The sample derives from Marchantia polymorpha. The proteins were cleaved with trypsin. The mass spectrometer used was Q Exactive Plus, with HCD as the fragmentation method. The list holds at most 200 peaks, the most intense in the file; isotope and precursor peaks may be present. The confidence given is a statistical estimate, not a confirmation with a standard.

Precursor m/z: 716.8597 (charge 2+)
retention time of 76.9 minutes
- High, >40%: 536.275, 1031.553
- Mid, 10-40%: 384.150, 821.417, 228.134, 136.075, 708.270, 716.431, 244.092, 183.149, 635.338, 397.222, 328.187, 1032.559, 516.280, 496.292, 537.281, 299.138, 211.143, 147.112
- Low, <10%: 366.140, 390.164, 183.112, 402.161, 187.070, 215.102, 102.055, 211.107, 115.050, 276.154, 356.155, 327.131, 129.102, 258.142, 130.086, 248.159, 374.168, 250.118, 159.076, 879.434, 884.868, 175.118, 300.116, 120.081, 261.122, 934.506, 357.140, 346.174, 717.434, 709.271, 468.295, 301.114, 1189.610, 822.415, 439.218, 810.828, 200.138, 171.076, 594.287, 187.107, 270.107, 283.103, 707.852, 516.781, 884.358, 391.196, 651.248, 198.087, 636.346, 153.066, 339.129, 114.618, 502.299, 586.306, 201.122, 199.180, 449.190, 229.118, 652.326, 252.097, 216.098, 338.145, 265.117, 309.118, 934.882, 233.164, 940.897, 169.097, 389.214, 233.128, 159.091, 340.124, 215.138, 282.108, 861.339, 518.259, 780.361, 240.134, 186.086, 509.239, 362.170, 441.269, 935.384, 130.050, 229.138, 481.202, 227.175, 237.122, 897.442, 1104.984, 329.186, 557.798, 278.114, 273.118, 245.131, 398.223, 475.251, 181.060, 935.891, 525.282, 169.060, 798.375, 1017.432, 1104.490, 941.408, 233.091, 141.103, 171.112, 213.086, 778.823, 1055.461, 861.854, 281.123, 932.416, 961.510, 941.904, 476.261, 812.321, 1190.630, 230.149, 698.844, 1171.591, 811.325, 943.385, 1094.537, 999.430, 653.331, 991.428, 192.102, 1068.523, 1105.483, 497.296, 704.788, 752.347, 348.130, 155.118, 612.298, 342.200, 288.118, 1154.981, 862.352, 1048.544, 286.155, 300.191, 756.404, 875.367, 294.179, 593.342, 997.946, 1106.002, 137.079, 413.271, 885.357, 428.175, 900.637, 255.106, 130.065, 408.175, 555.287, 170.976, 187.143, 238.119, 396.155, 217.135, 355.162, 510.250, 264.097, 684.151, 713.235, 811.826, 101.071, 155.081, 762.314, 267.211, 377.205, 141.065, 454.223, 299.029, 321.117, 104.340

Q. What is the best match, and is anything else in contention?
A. GGEGTPIWVPYEK
Confidence in the match: very high, 99%

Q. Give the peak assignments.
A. imm(E) (102.055) | b2 (115.050) | y1-H2O (129.102) | y1-NH3 (130.086) | imm(Y) (136.075) | imm(Y) iso1 (137.079) | internal GT-H2O (141.065) | y1 (147.112) | internal GT (159.076) | imm(W) (159.091) | internal GE-H2O (169.060) | internal PI-CO (183.149) | internal GE (187.070) | internal PI (211.143) | a3 (216.098) | internal PY-CO (233.128) | b3 (244.092) | y2-H2O (258.142) | internal PY (261.122) | internal EGT-H2O (270.107) | a4 (273.118) | y2 (276.154) | b4-H2O (283.103) | internal WV (286.155) | internal EGT (288.118) | b4 (301.114) | a5 (374.168) | b5-H2O (384.150) | internal PYE (390.164) | internal PIW (397.222) | internal PIW iso1 (398.223) | b5 (402.161) | y3 (439.218) | b6-H2O (481.202) | internal PIWV (496.292) | internal PIWV iso1 (497.296) | y8²⁺ (516.280) | y8²⁺ iso1 (516.781) | y4-H2O (518.259) | y4 (536.275) | y4 iso1 (537.281) | y9-H2O²⁺ (557.798) | y10-H2O²⁺ (586.306) | internal PIWVP (593.342) | b7-H2O (594.287) | b7 (612.298) | y5 (635.338) | y5 iso1 (636.346) | parent-H2O²⁺ (707.852) | internal PIWVPY (756.404) | b8-H2O (780.361) | b8 (798.375) | y6 (821.417) | y6 iso1 (822.415) | b9-H2O (879.434) | b9 (897.442) | y7 (934.506) | y8 (1031.553) | y8 iso1 (1032.559)

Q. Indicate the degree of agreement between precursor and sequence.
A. The theoretical m/z is 716.8590, which gives an error of +1.0 ppm.